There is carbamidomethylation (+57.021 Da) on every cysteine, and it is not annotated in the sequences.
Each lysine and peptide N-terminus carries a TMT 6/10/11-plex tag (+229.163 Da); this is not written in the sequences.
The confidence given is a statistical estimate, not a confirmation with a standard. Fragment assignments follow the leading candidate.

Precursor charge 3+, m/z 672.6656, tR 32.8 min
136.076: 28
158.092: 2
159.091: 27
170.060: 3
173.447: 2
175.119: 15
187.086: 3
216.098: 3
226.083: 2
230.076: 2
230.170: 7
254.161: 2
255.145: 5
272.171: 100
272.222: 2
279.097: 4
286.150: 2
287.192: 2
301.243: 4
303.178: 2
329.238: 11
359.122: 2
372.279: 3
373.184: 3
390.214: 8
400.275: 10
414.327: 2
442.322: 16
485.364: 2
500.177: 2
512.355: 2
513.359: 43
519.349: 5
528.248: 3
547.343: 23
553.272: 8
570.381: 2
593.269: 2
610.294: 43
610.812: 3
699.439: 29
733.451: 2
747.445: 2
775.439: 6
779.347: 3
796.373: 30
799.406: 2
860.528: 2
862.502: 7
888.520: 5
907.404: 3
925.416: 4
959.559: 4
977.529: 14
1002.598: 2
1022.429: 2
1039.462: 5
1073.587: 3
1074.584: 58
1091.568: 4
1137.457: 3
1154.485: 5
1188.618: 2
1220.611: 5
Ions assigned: 175.12 is y1 +R, 303.18 is y2 +Q, 553.27 is y4 +YS, 610.29 is y5 +G, 796.37 is y6 +W, 925.42 is y7 +E, 1039.46 is y8 +N, 1154.49 is y9 +D, 329.24 is b1 +V, 442.32 is b2 +I, 513.36 is b3 +A, 699.44 is b4 +W, 862.50 is b5 +Y, 977.53 is b6 +D, 1091.57 is b7 +N, 1220.61 is b8 +E, 158.09 is y1-NH3, 286.15 is y2-NH3, 373.18 is y3-NH3, 593.27 is y5-NH3, 779.35 is y6-NH3, 907.40 is y7-H2O, 1022.43 is y8-NH3, 1137.46 is y9-NH3, 301.24 is a1, 414.33 is a2, 485.36 is a3, 216.10 is SQ internal, 230.08 is DN internal, 279.10 is YD internal, 359.12 is DNE internal, 136.08 is immonium Y, 159.09 is immonium W, 230.17 is tag ion
Peptide: VIAWYDNEWGYSQR
Estimated confidence: 0.99
Modifications: only the fixed ones | Elemental formula: C91[13C]4H131N22[15N]O26 | Bonds covered: 12 of 13 | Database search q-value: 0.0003 | Neutral mass: 2014.975 Da | Stretches of unproven order: Y11-S12

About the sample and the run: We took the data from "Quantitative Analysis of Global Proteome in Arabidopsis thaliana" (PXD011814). The sample was prepared from Arabidopsis thaliana. Experimental condition: material: seedling. Enzymatic digestion was performed using trypsin. MS instrument: Q Exactive | fragmentation: HCD.